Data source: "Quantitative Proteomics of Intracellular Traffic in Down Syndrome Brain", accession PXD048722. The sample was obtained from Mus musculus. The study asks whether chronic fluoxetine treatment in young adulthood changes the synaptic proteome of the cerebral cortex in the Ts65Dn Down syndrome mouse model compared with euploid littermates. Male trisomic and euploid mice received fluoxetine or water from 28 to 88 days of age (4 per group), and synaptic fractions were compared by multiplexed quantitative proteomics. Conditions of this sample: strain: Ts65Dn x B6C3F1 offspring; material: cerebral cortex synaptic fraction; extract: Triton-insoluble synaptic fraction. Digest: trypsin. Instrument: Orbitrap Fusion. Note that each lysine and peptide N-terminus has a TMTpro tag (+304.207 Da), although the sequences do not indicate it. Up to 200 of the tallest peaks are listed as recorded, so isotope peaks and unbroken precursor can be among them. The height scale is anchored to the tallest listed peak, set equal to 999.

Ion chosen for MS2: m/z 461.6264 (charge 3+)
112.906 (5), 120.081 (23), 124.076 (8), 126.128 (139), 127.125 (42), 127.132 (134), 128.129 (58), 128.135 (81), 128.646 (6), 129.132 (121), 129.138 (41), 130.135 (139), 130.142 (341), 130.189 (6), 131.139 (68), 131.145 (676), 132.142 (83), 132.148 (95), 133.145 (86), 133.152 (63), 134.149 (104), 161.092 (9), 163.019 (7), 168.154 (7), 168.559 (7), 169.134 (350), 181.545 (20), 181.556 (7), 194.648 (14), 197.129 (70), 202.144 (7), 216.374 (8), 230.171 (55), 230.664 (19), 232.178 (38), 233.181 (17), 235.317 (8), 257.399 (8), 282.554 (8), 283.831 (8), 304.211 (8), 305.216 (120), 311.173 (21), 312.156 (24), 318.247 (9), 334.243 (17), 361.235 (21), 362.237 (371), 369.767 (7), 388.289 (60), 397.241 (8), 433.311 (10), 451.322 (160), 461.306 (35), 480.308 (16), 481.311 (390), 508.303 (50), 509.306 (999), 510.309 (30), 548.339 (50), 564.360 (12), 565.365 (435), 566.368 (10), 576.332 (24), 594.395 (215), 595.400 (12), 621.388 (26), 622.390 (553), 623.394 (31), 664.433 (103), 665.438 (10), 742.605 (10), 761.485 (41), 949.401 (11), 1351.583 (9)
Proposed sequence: GFIPVNK
Conf.: confident, 99%
PTMs: only the fixed ones | Molecular formula: C53[13C]14H109N11[15N]4O15 | Calculated mass: 1381.8579 Da | Matched intensity: 91% | Bond coverage: 6 of 6 | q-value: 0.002
Ion assignments: 120.081 (immonium F), 126.128 (tag reporter), 127.125 (tag reporter), 127.132 (tag reporter), 128.129 (tag reporter), 128.135 (tag reporter), 129.132 (tag reporter), 129.138 (tag reporter), 130.135 (tag reporter), 130.142 (tag reporter), 131.139 (tag reporter), 131.145 (tag reporter), 132.142 (tag reporter), 132.148 (tag reporter), 133.145 (tag reporter), 133.152 (tag reporter), 134.149 (tag reporter), 169.134 (internal PV-CO), 197.129 (internal PV), 305.216 (tag ion), 311.173 (internal PVN), 334.243 (a1), 362.237 (b1), 433.311 (y1-H2O), 451.322 (y1), 481.311 (a2), 509.306 (b2), 510.309 (b2 isotope), 548.339 (y2-NH3), 565.365 (y2), 566.368 (y2 isotope), 594.395 (a3), 595.400 (a3 isotope), 622.390 (b3), 623.394 (b3 isotope), 664.433 (y3), 665.438 (y3 isotope), 761.485 (y4)